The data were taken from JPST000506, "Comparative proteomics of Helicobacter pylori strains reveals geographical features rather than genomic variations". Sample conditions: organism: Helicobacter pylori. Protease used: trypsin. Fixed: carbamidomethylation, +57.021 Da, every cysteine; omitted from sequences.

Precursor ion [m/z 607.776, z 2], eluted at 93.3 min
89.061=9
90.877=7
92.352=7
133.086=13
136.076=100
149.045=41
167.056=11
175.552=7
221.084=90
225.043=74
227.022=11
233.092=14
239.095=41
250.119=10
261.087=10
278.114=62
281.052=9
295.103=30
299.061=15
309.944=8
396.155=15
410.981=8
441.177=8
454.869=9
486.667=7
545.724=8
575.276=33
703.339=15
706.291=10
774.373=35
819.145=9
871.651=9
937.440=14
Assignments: 575.276 -> y5, 703.339 -> y6 +Q, 774.373 -> y7 +A, 937.440 -> y8 +Y, 278.114 -> b2 +YN, 441.177 -> b3 +Y, 261.087 -> b2-NH3, 250.119 -> a2, 136.076 -> imm(Y)
Peptide: YNYAQANNEK 90%
Modifications: none; Formula: C52H75N15O19; Calculated monoisotopic mass: 1213.5364 Da; Matched intensity: 38%; Residues the ladder does not order: Y1-N2, A6-K10